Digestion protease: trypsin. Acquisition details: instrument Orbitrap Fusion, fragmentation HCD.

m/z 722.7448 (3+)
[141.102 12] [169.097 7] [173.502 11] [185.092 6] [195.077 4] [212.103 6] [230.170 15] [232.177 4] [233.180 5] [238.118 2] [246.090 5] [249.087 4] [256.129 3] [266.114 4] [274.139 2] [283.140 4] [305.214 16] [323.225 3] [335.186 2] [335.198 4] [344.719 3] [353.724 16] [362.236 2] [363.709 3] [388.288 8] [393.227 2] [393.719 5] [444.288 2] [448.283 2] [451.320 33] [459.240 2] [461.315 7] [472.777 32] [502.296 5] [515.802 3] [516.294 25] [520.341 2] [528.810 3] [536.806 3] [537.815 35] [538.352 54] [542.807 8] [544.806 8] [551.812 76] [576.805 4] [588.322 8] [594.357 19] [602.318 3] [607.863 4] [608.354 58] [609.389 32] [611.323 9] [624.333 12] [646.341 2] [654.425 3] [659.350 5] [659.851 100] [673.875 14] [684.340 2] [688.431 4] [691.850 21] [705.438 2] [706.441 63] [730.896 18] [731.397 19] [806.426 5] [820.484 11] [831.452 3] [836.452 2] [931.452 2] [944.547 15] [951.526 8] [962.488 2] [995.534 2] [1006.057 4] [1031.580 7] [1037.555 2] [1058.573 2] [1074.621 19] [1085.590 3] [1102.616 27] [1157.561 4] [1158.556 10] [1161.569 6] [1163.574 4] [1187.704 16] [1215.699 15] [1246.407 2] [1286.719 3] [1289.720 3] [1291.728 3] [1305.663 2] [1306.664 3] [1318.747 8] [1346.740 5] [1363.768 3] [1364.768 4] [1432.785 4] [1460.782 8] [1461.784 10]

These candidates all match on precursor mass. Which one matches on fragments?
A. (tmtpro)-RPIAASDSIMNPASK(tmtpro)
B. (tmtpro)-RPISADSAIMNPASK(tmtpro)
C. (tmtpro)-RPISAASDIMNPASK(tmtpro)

B fits best. Ion matches (b and y): 16 for A, 20 for B and 16 for C.

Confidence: very strong, 99%
Ions assigned:
ion	m/z
y1 +K(tmtpro)	451.320
y2 +S	538.352
y3 +A	609.389
y4 +P	706.441
y4^2+	353.724
y5 +N	820.484
y6 +M	951.526
b1 +(tmtpro)-R	461.315
b6	944.547
b6^2+	472.777
b7 +S	1031.580
b7^2+	516.294
b8 +A	1102.616
b8^2+	551.812
b9 +I	1215.699
b9^2+	608.354
b10 +M	1346.740
b10^2+	673.875
b11 +N	1460.782
b11^2+	730.896
y2-18	520.341
y4-18	688.431
y4-18^2+	344.719
b3-17	654.425
b8-17	1085.590
b8-18^2+	542.807
b13-17^2+	806.426
a8	1074.621
a9	1187.704
a10	1318.747
a11	1432.785
internal PA-28	141.102
internal PA	169.097
internal NP	212.103
internal PAS-18	238.118
internal MN	246.090
internal PAS	256.129
internal NPA	283.140
cleaved tag	305.214
b11^2+ 13C	731.397
b11 13C	1461.784